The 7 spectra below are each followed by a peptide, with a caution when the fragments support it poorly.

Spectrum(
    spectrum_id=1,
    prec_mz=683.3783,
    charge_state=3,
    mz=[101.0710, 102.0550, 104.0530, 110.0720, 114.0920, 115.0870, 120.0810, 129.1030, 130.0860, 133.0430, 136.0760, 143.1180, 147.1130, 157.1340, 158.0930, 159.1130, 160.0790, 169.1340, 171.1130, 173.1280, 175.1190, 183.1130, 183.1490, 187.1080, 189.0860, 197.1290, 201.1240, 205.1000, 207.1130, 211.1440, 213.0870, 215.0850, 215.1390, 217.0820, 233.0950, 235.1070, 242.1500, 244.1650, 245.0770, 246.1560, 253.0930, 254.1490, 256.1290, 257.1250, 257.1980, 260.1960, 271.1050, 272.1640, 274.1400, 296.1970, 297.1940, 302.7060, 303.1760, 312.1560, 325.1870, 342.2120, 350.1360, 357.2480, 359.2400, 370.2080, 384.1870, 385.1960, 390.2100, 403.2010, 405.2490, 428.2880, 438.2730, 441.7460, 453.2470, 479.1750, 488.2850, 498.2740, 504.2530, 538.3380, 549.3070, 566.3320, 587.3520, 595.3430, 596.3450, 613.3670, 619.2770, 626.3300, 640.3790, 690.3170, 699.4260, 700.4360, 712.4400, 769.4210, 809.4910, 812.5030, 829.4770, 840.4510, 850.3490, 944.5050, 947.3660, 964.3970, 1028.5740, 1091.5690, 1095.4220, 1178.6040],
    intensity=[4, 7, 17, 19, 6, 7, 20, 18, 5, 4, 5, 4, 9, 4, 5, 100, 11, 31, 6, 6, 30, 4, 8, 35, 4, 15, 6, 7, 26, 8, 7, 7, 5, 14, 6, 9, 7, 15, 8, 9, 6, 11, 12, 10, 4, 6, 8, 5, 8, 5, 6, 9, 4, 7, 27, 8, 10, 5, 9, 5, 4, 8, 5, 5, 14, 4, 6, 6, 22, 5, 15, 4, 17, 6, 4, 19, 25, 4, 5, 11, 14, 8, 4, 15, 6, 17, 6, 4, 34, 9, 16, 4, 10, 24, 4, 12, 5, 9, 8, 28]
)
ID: KKS(+79.97)YPLISEIPVQQLPK (possible) / KKSYPLIS(+79.97)EIPVQQLPK (unlikely)
Protein match: Zinc binuclear cluster-type protein (col-27, Q7S8Q2) | Protein positions: 211-227
Fragment assignments (best match):
101.0710	imm(Q)
102.0550	imm(E)
129.1030	b2^2+
130.0860	y1-NH3
136.0760	imm(Y)
147.1130	y1
244.1650	y2
257.1980	b2
357.2480	y3
405.2490	y7^2+
596.3450	y5-NH3
613.3670	y5
699.4260	b6-H3PO4
712.4400	y6
809.4910	y7
812.5030	b7-H3PO4
1028.5740	b9-H3PO4

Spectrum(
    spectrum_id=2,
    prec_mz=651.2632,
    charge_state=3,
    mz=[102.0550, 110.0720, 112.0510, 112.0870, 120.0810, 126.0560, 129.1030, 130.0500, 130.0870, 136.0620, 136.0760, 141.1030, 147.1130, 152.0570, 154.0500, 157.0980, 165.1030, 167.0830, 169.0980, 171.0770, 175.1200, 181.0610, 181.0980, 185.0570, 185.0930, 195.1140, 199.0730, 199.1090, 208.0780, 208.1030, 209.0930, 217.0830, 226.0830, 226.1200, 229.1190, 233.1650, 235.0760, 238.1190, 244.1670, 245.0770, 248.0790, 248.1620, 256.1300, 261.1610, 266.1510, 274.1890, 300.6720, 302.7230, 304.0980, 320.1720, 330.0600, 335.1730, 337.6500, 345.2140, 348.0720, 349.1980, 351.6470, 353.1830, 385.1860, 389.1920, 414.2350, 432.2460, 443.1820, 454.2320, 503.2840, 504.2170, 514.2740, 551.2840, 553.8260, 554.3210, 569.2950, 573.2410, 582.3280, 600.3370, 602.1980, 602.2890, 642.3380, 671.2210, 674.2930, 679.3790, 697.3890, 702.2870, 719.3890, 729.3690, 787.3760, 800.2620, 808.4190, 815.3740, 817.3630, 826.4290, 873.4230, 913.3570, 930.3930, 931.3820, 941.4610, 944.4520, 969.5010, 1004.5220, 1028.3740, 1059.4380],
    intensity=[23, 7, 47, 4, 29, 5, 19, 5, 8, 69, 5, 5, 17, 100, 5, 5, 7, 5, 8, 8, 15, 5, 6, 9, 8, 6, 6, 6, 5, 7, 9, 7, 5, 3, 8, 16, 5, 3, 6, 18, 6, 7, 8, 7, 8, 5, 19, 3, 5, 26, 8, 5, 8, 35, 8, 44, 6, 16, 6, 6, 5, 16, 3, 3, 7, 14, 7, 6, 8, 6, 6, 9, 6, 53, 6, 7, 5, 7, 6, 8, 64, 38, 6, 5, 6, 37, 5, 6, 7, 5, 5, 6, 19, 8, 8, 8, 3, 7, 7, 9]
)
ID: RYS(+79.97)DS(+79.97)EIDEPPASPTK (confident)
Modified residues: phosphorylation on S3 and phosphorylation on S5 | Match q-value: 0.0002 | Protein match: Cytoplasmic dynein 1 intermediate chain 2 (ro-6, Q7S2K7) | Protein positions: 159-174 | Residues whose order the peaks leave open: R1-Y2, S3-D4, S5-I7
Fragment assignments:
102.0550	imm(E)
112.0870	imm(R-NH3)
129.1030	y1-H2O
130.0870	y1-NH3
136.0760	imm(Y)
147.1130	y1
238.1190	internal PAS-H2O
248.1620	y2
256.1300	internal PAS
266.1510	internal PPA
300.6720	y6^2+
320.1720	b2
345.2140	y3
349.1980	y7^2+
353.1830	internal PPAS
389.1920	b3-H3PO4
414.2350	y4-H2O
432.2460	y4
454.2320	internal PASPT
503.2840	y5
504.2170	b4-H3PO4
551.2840	internal PPASPT
582.3280	y6-H2O
600.3370	y6
602.1980	b4
671.2210	b5-H3PO4
679.3790	y7-H2O
697.3890	y7
800.2620	b6-H3PO4
808.4190	y8-H2O
826.4290	y8
941.4610	y9
1028.3740	b8-H3PO4

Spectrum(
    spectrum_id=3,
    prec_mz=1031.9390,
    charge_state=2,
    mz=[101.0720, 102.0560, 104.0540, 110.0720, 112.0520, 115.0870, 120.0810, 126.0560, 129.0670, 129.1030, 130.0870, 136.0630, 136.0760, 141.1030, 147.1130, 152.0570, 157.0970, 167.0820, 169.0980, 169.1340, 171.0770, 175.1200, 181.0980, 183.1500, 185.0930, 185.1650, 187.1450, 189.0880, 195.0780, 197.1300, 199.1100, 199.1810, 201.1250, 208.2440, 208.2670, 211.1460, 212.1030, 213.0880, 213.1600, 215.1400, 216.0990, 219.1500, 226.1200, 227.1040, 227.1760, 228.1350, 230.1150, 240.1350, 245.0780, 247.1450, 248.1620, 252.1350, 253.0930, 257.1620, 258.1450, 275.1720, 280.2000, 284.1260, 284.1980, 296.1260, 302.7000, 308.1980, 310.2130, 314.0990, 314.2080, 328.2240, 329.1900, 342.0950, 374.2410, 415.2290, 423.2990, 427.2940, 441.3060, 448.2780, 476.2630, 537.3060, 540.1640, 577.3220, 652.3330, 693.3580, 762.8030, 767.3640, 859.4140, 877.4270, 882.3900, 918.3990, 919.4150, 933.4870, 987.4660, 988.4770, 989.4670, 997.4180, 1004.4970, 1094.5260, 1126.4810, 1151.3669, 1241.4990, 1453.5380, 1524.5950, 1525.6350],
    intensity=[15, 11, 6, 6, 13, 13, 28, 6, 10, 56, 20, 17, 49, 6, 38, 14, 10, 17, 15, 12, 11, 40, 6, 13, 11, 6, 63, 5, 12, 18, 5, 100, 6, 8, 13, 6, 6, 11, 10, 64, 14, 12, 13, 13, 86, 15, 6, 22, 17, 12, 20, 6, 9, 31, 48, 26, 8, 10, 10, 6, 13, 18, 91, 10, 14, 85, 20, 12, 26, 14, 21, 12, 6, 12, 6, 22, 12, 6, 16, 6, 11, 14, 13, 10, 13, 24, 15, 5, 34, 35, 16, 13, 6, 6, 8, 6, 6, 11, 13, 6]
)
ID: IITLVS(+79.97)DDEDDDDYVQK (confident)
Modified residues: phosphorylation on S6 | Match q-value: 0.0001 | Protein match: Clockswitch protein CSW-1 (crf10-1, Q7S159) | Protein positions: 270-286 | Residues whose order the peaks leave open: V5-D7, D8-E9
Fragment assignments:
101.0720	imm(Q)
102.0560	imm(E)
129.1030	y1-H2O
130.0870	y1-NH3
136.0760	imm(Y)
147.1130	y1
199.1810	a2
227.1760	b2
257.1620	y2-H2O
258.1450	y2-NH3
275.1720	y2
310.2130	b3-H2O
314.2080	internal TLV
328.2240	b3
374.2410	y3
423.2990	b4-H2O
427.2940	internal ITLV
441.3060	b4
537.3060	y4
652.3330	y5
762.8030	y13-H3PO4^2+
767.3640	y6
882.3900	y7
919.4150	b8-H2O
997.4180	y8
1241.4990	y10
1524.5950	y13-H3PO4

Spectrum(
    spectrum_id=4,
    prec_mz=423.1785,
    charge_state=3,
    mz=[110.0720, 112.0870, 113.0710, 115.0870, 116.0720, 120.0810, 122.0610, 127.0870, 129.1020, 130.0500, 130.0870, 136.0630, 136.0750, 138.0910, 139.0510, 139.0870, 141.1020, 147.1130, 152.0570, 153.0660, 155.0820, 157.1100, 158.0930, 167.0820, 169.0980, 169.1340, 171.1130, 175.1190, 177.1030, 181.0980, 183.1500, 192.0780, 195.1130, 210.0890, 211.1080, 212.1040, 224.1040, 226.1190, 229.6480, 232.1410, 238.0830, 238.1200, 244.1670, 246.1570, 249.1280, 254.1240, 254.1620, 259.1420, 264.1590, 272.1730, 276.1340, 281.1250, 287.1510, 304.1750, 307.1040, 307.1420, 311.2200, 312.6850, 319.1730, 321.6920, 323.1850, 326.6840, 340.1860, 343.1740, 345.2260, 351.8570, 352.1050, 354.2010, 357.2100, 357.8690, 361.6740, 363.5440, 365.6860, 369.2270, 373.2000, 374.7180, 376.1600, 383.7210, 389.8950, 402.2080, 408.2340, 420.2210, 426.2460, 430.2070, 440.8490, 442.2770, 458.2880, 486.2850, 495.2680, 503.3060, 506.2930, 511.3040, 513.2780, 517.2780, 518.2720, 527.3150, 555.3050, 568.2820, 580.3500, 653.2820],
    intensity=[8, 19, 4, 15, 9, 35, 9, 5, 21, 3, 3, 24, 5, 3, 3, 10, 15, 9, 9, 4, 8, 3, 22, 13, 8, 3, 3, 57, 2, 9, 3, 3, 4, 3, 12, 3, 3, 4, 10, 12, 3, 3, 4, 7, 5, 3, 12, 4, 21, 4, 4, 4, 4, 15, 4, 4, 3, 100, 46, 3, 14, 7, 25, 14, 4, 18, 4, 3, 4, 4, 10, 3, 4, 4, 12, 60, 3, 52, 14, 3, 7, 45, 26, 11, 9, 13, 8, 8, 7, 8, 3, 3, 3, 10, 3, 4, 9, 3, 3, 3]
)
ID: FRS(+79.97)LS(+79.97)PTSGR (confident)
Modified residues: phosphorylation on S3 and phosphorylation on S5 | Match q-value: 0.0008 | Protein match: RSC complex subunit Sfh1 (NCU07893, Q7S883) | Protein positions: 496-505 | Residues whose order the peaks leave open: F1-R2, S3-S5
Fragment assignments:
112.0870	imm(R-NH3)
120.0810	imm(F)
157.1100	y1-H2O
158.0930	y1-NH3
175.1190	y1
232.1410	y2
259.1420	y5^2+
287.1510	b2-NH3
304.1750	b2
319.1730	y3
373.2000	b3-H3PO4
402.2080	y4-H2O
420.2210	y4
486.2850	b4-H3PO4
517.2780	y5
653.2820	b5-H3PO4

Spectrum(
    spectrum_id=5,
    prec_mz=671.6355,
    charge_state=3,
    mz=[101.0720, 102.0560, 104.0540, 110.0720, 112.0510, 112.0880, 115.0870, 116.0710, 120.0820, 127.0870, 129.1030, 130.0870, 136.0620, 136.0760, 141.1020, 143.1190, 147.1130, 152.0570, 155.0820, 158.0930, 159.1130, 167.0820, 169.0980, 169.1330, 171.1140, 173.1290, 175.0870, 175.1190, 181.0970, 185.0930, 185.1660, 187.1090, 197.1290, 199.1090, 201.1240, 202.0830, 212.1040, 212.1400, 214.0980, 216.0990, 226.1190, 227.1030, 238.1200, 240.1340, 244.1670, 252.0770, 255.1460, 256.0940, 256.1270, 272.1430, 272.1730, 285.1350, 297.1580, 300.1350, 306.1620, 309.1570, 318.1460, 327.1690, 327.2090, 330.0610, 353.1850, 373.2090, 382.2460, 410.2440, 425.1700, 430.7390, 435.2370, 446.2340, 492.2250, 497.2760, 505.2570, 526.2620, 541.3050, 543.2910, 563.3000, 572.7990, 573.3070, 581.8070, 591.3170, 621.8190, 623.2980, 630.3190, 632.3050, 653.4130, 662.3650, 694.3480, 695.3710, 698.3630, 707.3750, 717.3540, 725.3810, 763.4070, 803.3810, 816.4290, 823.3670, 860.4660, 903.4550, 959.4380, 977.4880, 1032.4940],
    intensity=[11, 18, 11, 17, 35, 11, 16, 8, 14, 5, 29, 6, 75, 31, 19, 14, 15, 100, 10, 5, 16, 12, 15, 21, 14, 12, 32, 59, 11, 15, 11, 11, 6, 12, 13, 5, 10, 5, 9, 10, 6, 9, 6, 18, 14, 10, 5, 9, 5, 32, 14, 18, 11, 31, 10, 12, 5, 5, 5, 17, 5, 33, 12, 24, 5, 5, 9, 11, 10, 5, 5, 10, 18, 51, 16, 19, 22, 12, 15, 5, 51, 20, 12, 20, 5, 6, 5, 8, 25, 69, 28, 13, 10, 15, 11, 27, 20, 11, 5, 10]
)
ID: GLS(+79.97)GLSQSNDASVSSPAAER (possible) / GLSGLSQS(+79.97)NDASVSSPAAER (unlikely) / GLSGLS(+79.97)QSNDASVSSPAAER (unlikely) / GLSGLSQSNDAS(+79.97)VSSPAAER (unlikely)
Protein match: Translation initiation factor 4E (NCU03717, Q7S7Y2) | Protein positions: 11-30
Fragment assignments (best match):
101.0720	imm(Q)
102.0560	imm(E)
112.0880	imm(R-NH3)
143.1190	a2
158.0930	y1-NH3
171.1140	b2
175.1190	y1
240.1340	b3-H3PO4
272.1430	y5^2+
297.1580	b4-H3PO4
327.1690	internal SPAA
410.2440	b5-H3PO4
446.2340	y4
497.2760	b6-H3PO4
526.2620	y5-NH3
543.2910	y5
630.3190	y6
717.3540	y7
816.4290	y8
903.4550	y9

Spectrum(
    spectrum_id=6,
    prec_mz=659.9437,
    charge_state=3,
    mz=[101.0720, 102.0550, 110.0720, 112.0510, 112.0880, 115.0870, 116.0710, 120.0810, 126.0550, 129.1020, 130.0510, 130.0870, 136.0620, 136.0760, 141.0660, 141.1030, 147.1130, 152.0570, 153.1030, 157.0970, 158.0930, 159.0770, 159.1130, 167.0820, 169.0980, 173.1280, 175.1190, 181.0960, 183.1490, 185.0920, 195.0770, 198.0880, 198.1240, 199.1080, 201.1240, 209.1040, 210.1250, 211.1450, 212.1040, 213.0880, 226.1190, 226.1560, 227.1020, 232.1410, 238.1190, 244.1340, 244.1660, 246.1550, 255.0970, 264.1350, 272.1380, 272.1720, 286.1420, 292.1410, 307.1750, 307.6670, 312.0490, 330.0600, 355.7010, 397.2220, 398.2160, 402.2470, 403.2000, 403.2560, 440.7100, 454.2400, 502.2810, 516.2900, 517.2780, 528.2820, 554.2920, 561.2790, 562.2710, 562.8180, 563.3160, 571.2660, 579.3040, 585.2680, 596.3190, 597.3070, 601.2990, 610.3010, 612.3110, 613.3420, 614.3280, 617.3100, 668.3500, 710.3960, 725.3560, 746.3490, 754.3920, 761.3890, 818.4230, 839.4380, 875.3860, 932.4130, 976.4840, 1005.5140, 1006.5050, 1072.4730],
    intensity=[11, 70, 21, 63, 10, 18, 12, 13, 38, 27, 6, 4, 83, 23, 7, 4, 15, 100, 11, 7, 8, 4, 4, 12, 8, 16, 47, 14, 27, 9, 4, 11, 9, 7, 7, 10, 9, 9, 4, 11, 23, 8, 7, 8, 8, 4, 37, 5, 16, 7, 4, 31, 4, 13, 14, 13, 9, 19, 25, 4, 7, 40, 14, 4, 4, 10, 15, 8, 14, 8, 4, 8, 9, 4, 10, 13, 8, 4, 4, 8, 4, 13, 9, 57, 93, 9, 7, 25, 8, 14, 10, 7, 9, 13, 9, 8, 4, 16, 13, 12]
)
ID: S(+79.97)RVEYEEGGT(+79.97)PPLGNGR (confident)
Modified residues: phosphorylation on S1 and phosphorylation on T10 | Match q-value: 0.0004 | Protein match: Uncharacterized protein (NCU00420, U9WH02) | Protein positions: 467-483 | Residues whose order the peaks leave open: S1-T10, L13-N15
Fragment assignments:
102.0550	imm(E)
112.0880	imm(R-NH3)
136.0760	imm(Y)
158.0930	y1-NH3
175.1190	y1
232.1410	y2
307.1750	y6^2+
355.7010	y7^2+
397.2220	y8-H3PO4^2+
454.2400	b4-H3PO4
516.2900	y5
596.3190	y6-NH3
613.3420	y6
617.3100	b5-H3PO4
710.3960	y7
746.3490	b6-H3PO4
875.3860	b7-H3PO4
932.4130	b8-H3PO4

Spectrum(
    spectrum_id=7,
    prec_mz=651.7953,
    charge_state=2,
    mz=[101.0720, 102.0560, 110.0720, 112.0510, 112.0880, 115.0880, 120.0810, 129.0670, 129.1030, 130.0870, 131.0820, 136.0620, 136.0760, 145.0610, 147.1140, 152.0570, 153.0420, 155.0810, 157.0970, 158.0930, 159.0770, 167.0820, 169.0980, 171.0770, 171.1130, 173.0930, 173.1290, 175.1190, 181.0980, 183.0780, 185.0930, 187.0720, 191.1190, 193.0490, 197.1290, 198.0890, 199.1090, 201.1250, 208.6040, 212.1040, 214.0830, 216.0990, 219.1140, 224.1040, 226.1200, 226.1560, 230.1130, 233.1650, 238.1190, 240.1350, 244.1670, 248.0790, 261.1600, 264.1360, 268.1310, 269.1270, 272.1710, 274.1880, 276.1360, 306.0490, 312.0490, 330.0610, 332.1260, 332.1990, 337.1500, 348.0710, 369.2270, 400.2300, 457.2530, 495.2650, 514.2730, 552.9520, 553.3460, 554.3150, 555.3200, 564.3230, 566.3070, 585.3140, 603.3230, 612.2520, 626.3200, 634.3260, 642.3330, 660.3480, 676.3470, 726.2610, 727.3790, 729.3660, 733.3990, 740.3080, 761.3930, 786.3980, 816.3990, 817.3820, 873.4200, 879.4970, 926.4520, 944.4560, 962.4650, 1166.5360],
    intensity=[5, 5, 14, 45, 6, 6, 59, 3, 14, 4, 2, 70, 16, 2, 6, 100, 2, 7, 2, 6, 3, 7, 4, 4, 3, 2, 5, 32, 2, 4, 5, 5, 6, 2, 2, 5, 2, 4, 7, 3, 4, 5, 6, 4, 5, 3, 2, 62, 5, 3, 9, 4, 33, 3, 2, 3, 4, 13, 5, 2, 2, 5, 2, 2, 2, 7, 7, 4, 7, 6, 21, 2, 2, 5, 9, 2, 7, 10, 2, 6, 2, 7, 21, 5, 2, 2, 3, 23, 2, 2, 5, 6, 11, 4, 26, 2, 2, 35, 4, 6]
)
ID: LFAGSSGAGGGS(+79.97)VR (confident)
Modified residues: phosphorylation on S12 | Protein match: V-SNARE (NCU00242, Q7RZW9) | Protein positions: 288-301 | Residues whose order the peaks leave open: L1-F2, G4-S6, G7-A8, G9-S12
Fragment assignments:
112.0880	imm(R-NH3)
120.0810	imm(F)
158.0930	y1-NH3
175.1190	y1
198.0890	internal AGS-H2O
216.0990	internal AGS
233.1650	a2
261.1600	b2
274.1880	y2
276.1360	internal FAG
332.1990	b3
400.2300	y4-H3PO4
457.2530	y5-H3PO4
514.2730	y6-H3PO4
585.3140	y7-H3PO4
612.2520	y6
642.3330	y8-H3PO4
729.3660	y9-H3PO4
740.3080	y8
816.3990	y10-H3PO4
873.4200	y11-H3PO4
944.4560	y12-H3PO4

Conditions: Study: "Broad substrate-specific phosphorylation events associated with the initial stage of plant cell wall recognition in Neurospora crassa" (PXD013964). Organism(s): Neurospora crassa. The proteins underwent trypsin digestion. What were the spectra measured on? Q Exactive.